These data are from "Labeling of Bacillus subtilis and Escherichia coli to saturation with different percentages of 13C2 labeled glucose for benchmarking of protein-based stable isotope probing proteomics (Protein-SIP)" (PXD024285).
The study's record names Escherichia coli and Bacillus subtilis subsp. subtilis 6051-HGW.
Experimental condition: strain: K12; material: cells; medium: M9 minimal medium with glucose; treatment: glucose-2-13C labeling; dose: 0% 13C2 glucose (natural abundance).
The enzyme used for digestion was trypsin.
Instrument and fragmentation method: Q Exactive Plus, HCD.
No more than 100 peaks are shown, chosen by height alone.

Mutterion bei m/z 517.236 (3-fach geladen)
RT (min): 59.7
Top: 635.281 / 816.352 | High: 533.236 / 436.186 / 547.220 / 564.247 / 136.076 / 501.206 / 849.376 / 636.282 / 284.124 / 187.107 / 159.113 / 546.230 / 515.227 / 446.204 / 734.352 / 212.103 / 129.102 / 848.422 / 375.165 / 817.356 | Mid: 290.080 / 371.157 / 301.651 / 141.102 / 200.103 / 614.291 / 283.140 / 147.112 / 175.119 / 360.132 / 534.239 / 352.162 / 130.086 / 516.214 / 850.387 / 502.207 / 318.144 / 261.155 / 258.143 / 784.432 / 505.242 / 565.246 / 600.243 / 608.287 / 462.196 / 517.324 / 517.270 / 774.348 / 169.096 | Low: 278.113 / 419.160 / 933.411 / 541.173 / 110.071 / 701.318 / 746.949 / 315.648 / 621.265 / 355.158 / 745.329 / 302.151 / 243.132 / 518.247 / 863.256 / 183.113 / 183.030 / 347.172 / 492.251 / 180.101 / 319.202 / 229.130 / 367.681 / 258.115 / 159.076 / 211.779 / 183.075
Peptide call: APNYSPADVAQC(cam)EK
Confidence in the match: 0.99
Modified residues: carbamidomethylation on C12
Molecular formula: C65H100N18O24S
Share of listed intensity explained: 74%
Species: Escherichia coli
Precursor neutral mass: 1548.686 Da
Stretches of unproven order: A1-P2, P6-A7, C12-E13
What each peak is: {"635.281": "y5", "816.352": "b8", "533.236": "b5", "436.186": "y3", "547.220": "y4-NH3", "564.247": "y4", "136.076": "imm Y", "849.376": "y7", "636.282": "y5 isotope", "284.124": "internal PAD", "546.230": "y4-H2O", "515.227": "b5-H2O", "446.204": "b4", "734.352": "y6", "212.103": "internal PN", "129.102": "y1-H2O", "375.165": "internal PNY", "817.356": "b8 isotope", "290.080": "internal C(cam)E", "371.157": "internal SPAD", "141.102": "a2", "200.103": "internal AQ", "283.140": "b3", "147.112": "y1", "360.132": "internal AQC(cam)", "534.239": "b5 isotope", "130.086": "y1-NH3", "850.387": "y7 isotope", "318.144": "y5++", "258.143": "y2-H2O", "505.242": "a5", "565.246": "y4 isotope", "462.196": "internal PNYS", "169.096": "b2", "278.113": "internal NY", "419.160": "y3-NH3", "701.318": "b7", "367.681": "y6++"}